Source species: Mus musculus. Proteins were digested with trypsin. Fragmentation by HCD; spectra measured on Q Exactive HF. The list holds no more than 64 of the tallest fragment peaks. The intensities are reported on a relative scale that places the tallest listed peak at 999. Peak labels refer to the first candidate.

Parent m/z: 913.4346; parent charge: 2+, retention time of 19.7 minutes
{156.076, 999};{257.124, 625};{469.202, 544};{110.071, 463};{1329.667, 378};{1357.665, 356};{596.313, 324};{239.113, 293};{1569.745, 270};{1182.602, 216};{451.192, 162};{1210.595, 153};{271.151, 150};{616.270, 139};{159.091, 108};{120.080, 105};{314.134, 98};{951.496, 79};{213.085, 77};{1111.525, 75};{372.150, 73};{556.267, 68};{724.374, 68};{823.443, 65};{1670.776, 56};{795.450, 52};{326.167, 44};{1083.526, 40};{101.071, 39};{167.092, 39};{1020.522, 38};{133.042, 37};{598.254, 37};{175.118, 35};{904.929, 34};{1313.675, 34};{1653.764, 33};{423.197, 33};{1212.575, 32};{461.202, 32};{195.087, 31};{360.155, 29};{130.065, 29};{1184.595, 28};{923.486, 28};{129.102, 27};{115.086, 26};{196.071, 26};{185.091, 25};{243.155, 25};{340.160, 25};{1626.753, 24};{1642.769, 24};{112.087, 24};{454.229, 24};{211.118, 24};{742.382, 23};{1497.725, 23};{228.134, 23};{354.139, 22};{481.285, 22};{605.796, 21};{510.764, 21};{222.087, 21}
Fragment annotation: 156.076: y1 +H; 257.124: y2 +T; 372.150: y3 +D; 469.202: y4 +P; 616.270: y5 +F; 271.151: b3 +GGR; 481.285: b5 +PL; 596.313: b6 +D; 724.374: b7 +Q; 823.443: b8 +V; 951.496: b9 +Q; 1111.525: b10 +C(cam); 556.267: b10^2; 1210.595: b11 +V; 605.796: b11^2; 1357.665: b12 +F; 1569.745: b14 +PD; 1670.776: b15 +T; 239.113: y2-18; 354.139: y3-18; 451.192: y4-18; 598.254: y5-18; 1653.764: b15-17; 243.155: a3; 795.450: a8; 1083.526: a10; 1182.602: a11; 1329.667: a12; 185.091: int. PD-28; 213.085: int. PD; 228.134: int. QV; 314.134: int. PDT; 326.167: int. PLD; 360.155: int. FPD; 454.229: int. PLDQ; 461.202: int. FPDT; 101.071: Q immonium; 110.071: H immonium; 112.087: R-17 immonium; 120.080: F immonium; 133.042: C(cam) immonium
Putative peptide: GGRPLDQVQC(cam)VFPDTH, probability 0.99
Modifications: carbamidomethylation on C10
Elemental formula: C78H120N24O25S
Error: -1.7 ppm
Bonds covered: 12 of 15
Organism: Mus musculus
Precursor neutral mass: 1824.855 Da
Order not shown by the fragments: G1-R3, P4-L5